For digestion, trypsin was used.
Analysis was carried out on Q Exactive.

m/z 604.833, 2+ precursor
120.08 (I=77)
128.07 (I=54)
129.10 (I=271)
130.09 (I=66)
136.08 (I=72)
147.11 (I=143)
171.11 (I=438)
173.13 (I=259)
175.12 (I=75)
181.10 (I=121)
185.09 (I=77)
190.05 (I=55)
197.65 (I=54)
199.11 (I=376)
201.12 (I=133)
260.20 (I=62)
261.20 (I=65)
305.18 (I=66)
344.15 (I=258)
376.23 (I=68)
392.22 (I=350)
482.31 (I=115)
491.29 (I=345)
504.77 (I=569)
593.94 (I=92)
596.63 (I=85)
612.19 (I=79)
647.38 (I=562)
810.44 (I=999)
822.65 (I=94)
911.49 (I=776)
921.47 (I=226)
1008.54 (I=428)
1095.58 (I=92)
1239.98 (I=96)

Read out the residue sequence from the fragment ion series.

The precursor ion at m/z 604.833 carries charge 2+, so its neutral mass is 1207.651 Da.

y series (read from the C-terminus; start 19.018, water plus a proton):
y1 147.11: +128.09 = K
y3 305.18: +158.07 = a gap that may be A + S, or G + T (this step gives no order)
y4 392.22: +87.04 = S
y5 491.29: +99.07 = V
y? 647.38: +156.09 = a gap that may be R, or G + V (this step gives no order)
y? 810.44: +163.06 = Y
y? 911.49: +101.05 = T
y? 1008.54: +97.05 = P
y? 1095.58: +87.04 = S
Remainder from the last y ion to MH+: 113.08 = L/I

Combined: LSPTY[156.09]VS[158.07]K. These steps give only the mass of each gap. Leu and Ile weigh the same, so both are written L.

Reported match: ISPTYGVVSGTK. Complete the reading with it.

- GV: calculated 156.090, observed 156.09
- GT: calculated 158.069, observed 158.07
Total: 1207.645 Da calculated, 1207.651 Da from the precursor.

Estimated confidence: confident
Explained peaks: 129.10: y(1)-H2O; 130.09: y(1)-NH3; 136.08: imm(Y); 147.11: y(1); 171.11: internal-PT-CO; 173.13: a(2); 181.10: internal-PT-H2O; 185.09: internal-SP; 199.11: internal-PT; 201.12: b(2); 305.18: y(3); 392.22: y(4); 491.29: y(5); 504.77: y(10)^2; 647.38: y(7); 810.44: y(8); 911.49: y(9); 1008.54: y(10); 1095.58: y(11)